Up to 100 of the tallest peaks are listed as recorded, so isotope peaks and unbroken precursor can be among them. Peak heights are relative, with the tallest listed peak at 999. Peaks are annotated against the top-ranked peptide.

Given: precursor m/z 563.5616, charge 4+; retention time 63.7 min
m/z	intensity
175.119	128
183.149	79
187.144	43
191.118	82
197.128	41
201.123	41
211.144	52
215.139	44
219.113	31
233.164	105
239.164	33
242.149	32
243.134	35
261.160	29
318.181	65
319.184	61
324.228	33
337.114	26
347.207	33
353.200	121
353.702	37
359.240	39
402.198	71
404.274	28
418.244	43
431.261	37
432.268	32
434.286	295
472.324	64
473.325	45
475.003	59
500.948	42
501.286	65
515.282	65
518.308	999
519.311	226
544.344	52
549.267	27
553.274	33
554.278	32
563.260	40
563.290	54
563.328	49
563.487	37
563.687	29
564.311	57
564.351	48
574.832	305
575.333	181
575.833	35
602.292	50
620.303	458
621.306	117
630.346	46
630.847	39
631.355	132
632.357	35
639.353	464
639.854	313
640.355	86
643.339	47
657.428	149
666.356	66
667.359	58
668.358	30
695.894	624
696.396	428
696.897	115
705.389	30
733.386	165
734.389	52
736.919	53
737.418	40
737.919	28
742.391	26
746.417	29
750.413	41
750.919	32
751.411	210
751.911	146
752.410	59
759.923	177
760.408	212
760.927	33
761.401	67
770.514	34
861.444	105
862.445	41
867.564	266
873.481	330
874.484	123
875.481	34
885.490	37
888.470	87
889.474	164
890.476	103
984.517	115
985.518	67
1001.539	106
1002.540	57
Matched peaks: 175.12 is y1, 191.12 is a2, 215.14 is int LE-CO, 219.11 is b2, 242.15 is int IQ, 243.13 is int LE, 347.21 is b3, 402.20 is int KASD, 418.24 is b4, 501.29 is y4-NH3, 518.31 is y4, 519.31 is y4 isotope, 574.83 is y9^2+, 575.33 is y9^2+ isotope, 575.83 is y9^2+ 2nd isotope, 602.29 is b6-H2O, 620.30 is b6, 621.31 is b6 isotope, 630.35 is y10-H2O^2+, 630.85 is y10-H2O^2+ isotope, 639.35 is y10^2+, 639.85 is y10^2+ isotope, 640.36 is y10^2+ 2nd isotope, 666.36 is b12-H2O^2+, 695.89 is y11^2+, 696.40 is y11^2+ isotope, 696.90 is y11^2+ 2nd isotope, 705.39 is a7, 733.39 is b7, 734.39 is b7 isotope, 746.42 is y6, 751.41 is y12-NH3^2+, 751.91 is y12-NH3^2+ isotope, 752.41 is y12-NH3^2+ 2nd isotope, 759.92 is y12^2+, 861.44 is b8, 862.45 is b8 isotope, 885.49 is y7-NH3
Sequences that fit:
* AFKASDIQLEFVRIDPFVR - 99%
Elemental formula: C105H163N27O28
Calculated monoisotopic mass: 2250.2161 Da
Error: +0.5 ppm
Backbone bonds with an ion: 11 of 18
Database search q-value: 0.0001
Protein's organism: Drosophila melanogaster
Precursor neutral mass: 2250.217 Da
Residues the ladder does not order: A1-F2, S5-D6, F11-R13, I14-D15, P16-V18
Probable co-eluting peptide: FLPILLGVGAK, 2+, precursor 564.36. Ions: 261.16 is b2, 431.26 is y5, 544.34 is y6, 657.43 is y7, 770.51 is y8, 867.56 is y9

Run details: Source species: Drosophila melanogaster. The sample: material: ovary; genotype: transgenic Zucchini-TurboID; treatment: bait: Zucchini-TurboID; extract: streptavidin-enriched biotinylated peptides. For digestion, trypsin was used. The instrument was Orbitrap Eclipse, and the fragmentation method was HCD.